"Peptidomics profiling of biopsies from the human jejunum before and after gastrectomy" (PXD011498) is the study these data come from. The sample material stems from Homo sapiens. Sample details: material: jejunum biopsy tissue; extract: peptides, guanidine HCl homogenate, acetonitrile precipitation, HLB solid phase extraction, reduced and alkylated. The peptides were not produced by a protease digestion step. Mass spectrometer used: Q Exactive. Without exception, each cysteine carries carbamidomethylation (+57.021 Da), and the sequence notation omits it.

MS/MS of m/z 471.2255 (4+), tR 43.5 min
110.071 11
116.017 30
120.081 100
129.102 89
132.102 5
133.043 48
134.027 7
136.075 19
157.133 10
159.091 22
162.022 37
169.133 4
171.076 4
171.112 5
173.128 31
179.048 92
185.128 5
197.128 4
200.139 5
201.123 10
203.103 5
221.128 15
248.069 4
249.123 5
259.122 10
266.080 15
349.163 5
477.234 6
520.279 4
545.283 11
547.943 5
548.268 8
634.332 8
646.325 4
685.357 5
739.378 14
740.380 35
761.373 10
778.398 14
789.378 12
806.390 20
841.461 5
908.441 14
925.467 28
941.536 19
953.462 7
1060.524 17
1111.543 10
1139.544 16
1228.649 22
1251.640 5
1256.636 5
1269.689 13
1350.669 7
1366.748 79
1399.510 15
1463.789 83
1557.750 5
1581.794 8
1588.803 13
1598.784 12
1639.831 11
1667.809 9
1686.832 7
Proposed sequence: KAGCKNFFWKTFTSC
P(correct): 99%
Molecular formula: C86H124N22O22S2 | Calculated mass: 1880.8702 Da | Error: +1.4 ppm | Protein's organism: Homo sapiens
Identified fragments:
b3-H2O++ 120.081
imm C(cam) 133.043
imm W 159.091
y1 179.048
b2 200.139
y2-H2O 248.069
y2 266.080
b8++ 477.234
b5 545.283
a7 778.398
b7-NH3 789.378
b7 806.390
a8 925.467
b8 953.462
a9 1111.543
b9 1139.544
b11-H2O 1350.669
b13-H2O 1598.784